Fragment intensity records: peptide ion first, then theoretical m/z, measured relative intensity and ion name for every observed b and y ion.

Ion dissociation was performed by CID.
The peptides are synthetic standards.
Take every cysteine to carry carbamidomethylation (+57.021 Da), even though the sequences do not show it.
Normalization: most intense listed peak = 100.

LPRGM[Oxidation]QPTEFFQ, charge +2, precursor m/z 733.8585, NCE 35
{211.144, 1}[b2]  {294.145, 9}[y2]  {350.184, 1}[b6²⁺]  {367.245, 4}[b3]  {398.710, 1}[b7²⁺]
{424.267, 10}[b4]  {441.213, 8}[y3]  {449.234, 1}[b8²⁺]  {513.755, 7}[b9²⁺]  {570.256, 3}[y4]
{571.302, 9}[b5]  {587.290, 43}[b10²⁺]  {660.824, 100}[b11²⁺]  {671.304, 3}[y5]  {677.316, 14}[y11²⁺]
{699.361, 44}[b6]  {768.356, 23}[y6]  {796.413, 1}[b7]  {896.415, 3}[y7]  {897.461, 10}[b8]
{1026.504, 40}[b9]  {1043.450, 1}[y8]  {1100.472, 3}[y9]  {1173.572, 29}[b10]  {1256.573, 2}[y10]
{1320.641, 11}[b11]  {1353.626, 1}[y11]

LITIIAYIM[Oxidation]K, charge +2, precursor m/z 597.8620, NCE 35
{227.175, 18}[b2]  {294.148, 5}[y2]  {328.223, 15}[b3]  {377.712, 1}[y6²⁺]  {407.232, 10}[y3]
{434.254, 1}[y7²⁺]  {441.307, 22}[b4]  {484.778, 12}[y8²⁺]  {541.320, 3}[y9²⁺]  {554.391, 29}[b5]
{570.296, 75}[y4]  {625.428, 41}[b6]  {641.333, 52}[y5]  {754.417, 65}[y6]  {788.492, 11}[b7]
{867.501, 17}[y7]  {901.576, 5}[b8]  {968.549, 100}[y8]  {1048.611, 10}[b9]  {1081.633, 1}[y9]

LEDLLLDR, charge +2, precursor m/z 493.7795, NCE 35
{175.119, 3}[y1]  {243.134, 28}[b2]  {290.146, 12}[y2]  {315.203, 1}[y5²⁺]  {358.161, 17}[b3]
{372.716, 1}[y6²⁺]  {403.230, 43}[y3]  {437.237, 1}[y7²⁺]  {471.245, 17}[b4]  {516.314, 36}[y4]
{584.329, 22}[b5]  {629.398, 14}[y5]  {697.413, 9}[b6]  {744.425, 100}[y6]  {812.440, 3}[b7]
{873.468, 6}[y7]

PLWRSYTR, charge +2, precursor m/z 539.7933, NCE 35
{175.119, 48}[y1]  {211.144, 30}[b2]  {276.167, 13}[y2]  {277.166, 4}[b4²⁺]  {341.685, 4}[y5²⁺]
{397.223, 14}[b3]  {402.214, 6}[b6²⁺]  {434.725, 56}[y6²⁺]  {439.230, 20}[y3]  {452.737, 9}[b7²⁺]
{491.267, 31}[y7²⁺]  {526.262, 100}[y4]  {553.325, 24}[b4]  {640.357, 15}[b5]  {682.363, 7}[y5]
{803.420, 27}[b6]  {868.442, 16}[y6]  {904.468, 81}[b7]  {981.526, 2}[y7]

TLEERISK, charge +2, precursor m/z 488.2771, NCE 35
{147.113, 3}[y1]  {215.139, 22}[b2]  {234.145, 6}[y2]  {252.169, 1}[y4²⁺]  {315.166, 1}[b5²⁺]
{316.690, 1}[y5²⁺]  {344.182, 13}[b3]  {347.229, 3}[y3]  {371.708, 1}[b6²⁺]  {381.211, 23}[y6²⁺]
{415.224, 2}[b7²⁺]  {437.753, 20}[y7²⁺]  {473.224, 6}[b4]  {503.330, 14}[y4]  {629.325, 5}[b5]
{632.373, 48}[y5]  {742.409, 17}[b6]  {761.415, 100}[y6]  {829.441, 22}[b7]  {874.499, 1}[y7]

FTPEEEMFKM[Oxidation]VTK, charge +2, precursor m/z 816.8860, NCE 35
{248.160, 1}[y2]  {249.123, 1}[b2]  {346.176, 1}[b3]  {347.229, 1}[y3]  {385.217, 1}[y6²⁺]
{450.738, 1}[y7²⁺]  {475.219, 2}[b4]  {494.264, 2}[y4]  {515.259, 1}[y8²⁺]  {570.258, 1}[b9²⁺]
{579.780, 1}[y9²⁺]  {604.261, 3}[b5]  {622.359, 3}[y5]  {643.775, 1}[b10²⁺]  {644.302, 1}[y10²⁺]
{692.828, 100}[y11²⁺]  {693.309, 100}[b11²⁺]  {733.304, 2}[b6]  {743.352, 6}[y12²⁺]  {743.833, 6}[b12²⁺]
{769.428, 4}[y6]  {864.344, 1}[b7]  {900.468, 3}[y7]  {1011.413, 2}[b8]  {1029.511, 3}[y8]
{1139.508, 1}[b9]  {1158.553, 3}[y9]  {1286.543, 1}[b10]  {1287.596, 1}[y10]  {1384.649, 5}[y11]
{1385.612, 4}[b11]  {1485.696, 1}[y12]  {1486.659, 1}[b12]

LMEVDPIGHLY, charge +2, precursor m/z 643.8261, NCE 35
{295.165, 3}[y2]  {301.668, 1}[y5²⁺]  {407.708, 1}[y7²⁺]  {432.224, 4}[y3]  {457.243, 2}[y8²⁺]
{473.243, 17}[b4]  {489.246, 31}[y4]  {521.764, 3}[y9²⁺]  {553.289, 13}[b10²⁺]  {587.284, 10}[y10²⁺]
{588.270, 36}[b5]  {602.330, 4}[y5]  {685.323, 1}[b6]  {699.382, 100}[y6]  {798.407, 16}[b7]
{814.409, 81}[y7]  {855.428, 3}[b8]  {913.478, 50}[y8]  {992.487, 6}[b9]  {1042.520, 94}[y9]
{1105.571, 7}[b10]  {1173.561, 5}[y10]

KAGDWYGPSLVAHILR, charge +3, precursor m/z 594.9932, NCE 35
{175.119, 3}[y1]  {200.139, 2}[b2]  {201.147, 1}[y3²⁺]  {257.161, 1}[b3]  {269.677, 20}[y4²⁺]
{288.203, 10}[y2]  {305.195, 17}[y5²⁺]  {354.729, 21}[y6²⁺]  {361.169, 1}[b6²⁺]  {372.188, 13}[b4]
{389.680, 3}[b7²⁺]  {401.287, 26}[y3]  {411.271, 7}[y7²⁺]  {438.206, 2}[b8²⁺]  {454.787, 3}[y8²⁺]
{481.722, 5}[b9²⁺]  {503.314, 23}[y9²⁺]  {531.825, 38}[y10²⁺]  {538.264, 83}[b10²⁺]  {538.346, 83}[y4]
{558.267, 9}[b5]  {587.798, 5}[b11²⁺]  {609.383, 100}[y5]  {613.356, 17}[y11²⁺]  {623.317, 4}[b12²⁺]
{691.846, 20}[b13²⁺]  {706.396, 55}[y12²⁺]  {708.452, 59}[y6]  {721.330, 13}[b6]  {748.388, 16}[b14²⁺]
{763.909, 5}[y13²⁺]  {778.352, 25}[b7]  {792.420, 48}[y14²⁺]  {804.930, 17}[b15²⁺]  {821.536, 12}[y7]
{827.939, 95}[y15²⁺]  {875.405, 1}[b8]  {908.568, 10}[y8]  {962.437, 12}[b9]  {1005.620, 10}[y9]
{1062.642, 14}[y10]  {1075.521, 28}[b10]  {1174.589, 6}[b11]  {1225.705, 2}[y11]  {1245.626, 6}[b12]

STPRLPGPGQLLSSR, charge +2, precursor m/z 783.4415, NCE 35
{262.151, 2}[y2]  {286.140, 1}[b3]  {349.183, 3}[y3]  {355.203, 1}[b7²⁺]  {380.719, 1}[y7²⁺]
{429.246, 1}[y8²⁺]  {432.240, 1}[b9²⁺]  {442.241, 21}[b4]  {457.756, 1}[y9²⁺]  {462.267, 3}[y4]
{496.270, 3}[b10²⁺]  {506.283, 9}[y10²⁺]  {555.325, 11}[b5]  {575.351, 4}[y5]  {609.354, 4}[b12²⁺]
{652.378, 4}[b6]  {689.402, 32}[y13²⁺]  {696.386, 2}[b14²⁺]  {703.410, 4}[y6]  {709.399, 9}[b7]
{739.926, 9}[y14²⁺]  {806.452, 2}[b8]  {857.484, 9}[y8]  {863.473, 2}[b9]  {914.505, 9}[y9]
{991.532, 6}[b10]  {1011.558, 100}[y10]  {1104.616, 6}[b11]  {1124.642, 28}[y11]  {1217.700, 14}[b12]
{1280.743, 1}[y12]  {1304.732, 3}[b13]  {1377.796, 1}[y13]  {1391.764, 7}[b14]

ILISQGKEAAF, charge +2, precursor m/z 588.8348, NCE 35
{166.086, 5}[y1]  {227.175, 35}[b2]  {237.123, 24}[y2]  {283.153, 1}[y5²⁺]  {308.160, 2}[y3]
{340.259, 23}[b3]  {370.737, 2}[b7²⁺]  {375.693, 3}[y7²⁺]  {419.209, 1}[y8²⁺]  {427.292, 12}[b4]
{435.258, 4}[b8²⁺]  {437.203, 3}[y4]  {470.777, 33}[b9²⁺]  {475.751, 29}[y9²⁺]  {506.295, 100}[b10²⁺]
{532.293, 9}[y10²⁺]  {555.350, 26}[b5]  {565.298, 16}[y5]  {612.372, 4}[b6]  {622.320, 44}[y6]
{740.466, 5}[b7]  {750.378, 10}[y7]  {837.410, 53}[y8]  {869.509, 8}[b8]  {940.546, 49}[b9]
{950.494, 39}[y9]  {1011.583, 74}[b10]  {1063.578, 1}[y10]

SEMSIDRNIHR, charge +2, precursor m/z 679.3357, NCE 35
{217.082, 2}[b2]  {312.178, 3}[y2]  {348.122, 57}[b3]  {348.207, 57}[y5²⁺]  {405.720, 1}[y6²⁺]
{425.262, 4}[y3]  {435.154, 3}[b4]  {462.262, 1}[y7²⁺]  {505.778, 4}[y8²⁺]  {539.305, 13}[y4]
{548.238, 1}[b5]  {571.298, 100}[y9²⁺]  {592.280, 5}[b10²⁺]  {635.820, 7}[y10²⁺]  {663.265, 11}[b6]
{695.406, 14}[y5]  {810.433, 1}[y6]  {819.367, 5}[b7]  {923.517, 1}[y7]  {933.409, 5}[b8]
{1010.549, 1}[y8]  {1046.494, 15}[b9]  {1141.589, 1}[y9]  {1183.552, 51}[b10]

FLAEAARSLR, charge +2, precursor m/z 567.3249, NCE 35
{175.119, 29}[y1]  {261.160, 48}[b2]  {288.203, 8}[y2]  {301.690, 3}[y5²⁺]  {332.197, 14}[b3]
{337.209, 100}[y6²⁺]  {375.235, 30}[y3]  {380.211, 2}[b7²⁺]  {401.730, 9}[y7²⁺]  {437.249, 37}[y8²⁺]
{461.239, 18}[b4]  {480.269, 7}[b9²⁺]  {493.791, 36}[y9²⁺]  {531.336, 9}[y4]  {532.277, 12}[b5]
{602.373, 11}[y5]  {603.314, 9}[b6]  {673.410, 14}[y6]  {759.415, 26}[b7]  {802.453, 8}[y7]
{846.447, 15}[b8]  {873.490, 21}[y8]  {959.531, 89}[b9]  {986.574, 5}[y9]

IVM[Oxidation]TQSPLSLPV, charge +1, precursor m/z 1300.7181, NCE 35
{415.255, 1}[y4]  {461.243, 1}[b4]  {528.339, 1}[y5]  {589.301, 1}[b5]  {625.392, 5}[y6]
{676.333, 2}[b6]  {712.424, 1}[y7]  {773.386, 1}[b7]  {840.483, 4}[y8]  {886.470, 5}[b8]
{941.530, 1}[y9]  {973.502, 6}[b9]  {1086.586, 100}[b10]  {1088.566, 2}[y10]  {1183.639, 1}[b11]
{1187.634, 1}[y11]

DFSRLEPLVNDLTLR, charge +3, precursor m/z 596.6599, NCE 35
{175.119, 1}[y1]  {195.129, 1}[y3²⁺]  {251.671, 1}[y4²⁺]  {253.622, 1}[b4²⁺]  {263.103, 3}[b2]
{288.203, 7}[y2]  {309.184, 1}[y5²⁺]  {310.164, 2}[b5²⁺]  {350.135, 1}[b3]  {366.206, 15}[y6²⁺]
{374.685, 9}[b6²⁺]  {389.251, 28}[y3]  {415.740, 22}[y7²⁺]  {423.211, 11}[b7²⁺]  {472.282, 2}[y8²⁺]
{479.753, 28}[b8²⁺]  {502.335, 24}[y4]  {506.236, 2}[b4]  {520.809, 84}[y9²⁺]  {529.287, 100}[b9²⁺]
{585.330, 9}[y10²⁺]  {586.309, 18}[b10²⁺]  {617.362, 24}[y5]  {619.320, 5}[b5]  {641.872, 1}[y11²⁺]
{643.822, 11}[b11²⁺]  {700.364, 26}[b12²⁺]  {719.922, 1}[y12²⁺]  {731.405, 93}[y6]  {748.362, 50}[b6]
{750.888, 12}[b13²⁺]  {763.438, 16}[y13²⁺]  {807.430, 6}[b14²⁺]  {830.473, 23}[y7]  {845.415, 1}[b7]
{943.557, 2}[y8]  {958.499, 25}[b8]  {1040.610, 6}[y9]  {1057.568, 11}[b9]  {1169.652, 1}[y10]
{1171.611, 1}[b10]  {1286.638, 1}[b11]  {1399.722, 1}[b12]